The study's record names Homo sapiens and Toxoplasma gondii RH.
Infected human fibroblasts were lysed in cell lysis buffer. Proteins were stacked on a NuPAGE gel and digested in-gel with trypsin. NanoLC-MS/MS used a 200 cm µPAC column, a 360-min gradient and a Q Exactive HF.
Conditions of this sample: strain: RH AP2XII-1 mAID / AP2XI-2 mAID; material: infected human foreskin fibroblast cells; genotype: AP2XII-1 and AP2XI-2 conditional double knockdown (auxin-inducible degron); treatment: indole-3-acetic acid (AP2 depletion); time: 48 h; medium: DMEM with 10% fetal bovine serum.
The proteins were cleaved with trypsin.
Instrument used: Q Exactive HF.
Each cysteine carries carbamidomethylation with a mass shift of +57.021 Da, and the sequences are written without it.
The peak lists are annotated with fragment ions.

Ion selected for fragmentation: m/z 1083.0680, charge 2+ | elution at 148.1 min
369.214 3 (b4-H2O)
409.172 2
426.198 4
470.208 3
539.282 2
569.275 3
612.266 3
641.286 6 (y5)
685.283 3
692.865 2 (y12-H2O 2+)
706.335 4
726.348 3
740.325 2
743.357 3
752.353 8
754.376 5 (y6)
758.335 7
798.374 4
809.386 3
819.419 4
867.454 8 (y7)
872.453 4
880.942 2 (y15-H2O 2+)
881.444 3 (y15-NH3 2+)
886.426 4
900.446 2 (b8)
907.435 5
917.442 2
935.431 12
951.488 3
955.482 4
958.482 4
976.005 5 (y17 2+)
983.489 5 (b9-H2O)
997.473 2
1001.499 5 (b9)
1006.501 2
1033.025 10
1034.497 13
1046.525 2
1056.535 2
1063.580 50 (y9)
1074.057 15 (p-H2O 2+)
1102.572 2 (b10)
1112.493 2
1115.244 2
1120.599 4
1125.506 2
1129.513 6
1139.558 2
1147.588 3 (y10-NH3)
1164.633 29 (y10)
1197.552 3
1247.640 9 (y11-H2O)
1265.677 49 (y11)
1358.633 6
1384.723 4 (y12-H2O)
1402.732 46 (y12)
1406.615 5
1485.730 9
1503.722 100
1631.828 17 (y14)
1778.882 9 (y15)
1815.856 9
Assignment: TITAFQTHTTPVLLSYSER [high, 99%]
Chemical formula: C97H153N25O31; Cleavages seen: 10 of 18; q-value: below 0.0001; Order not fixed by the main ion series: T1-I2, T3-A4, Q6-T7, P11-V12, S15-R19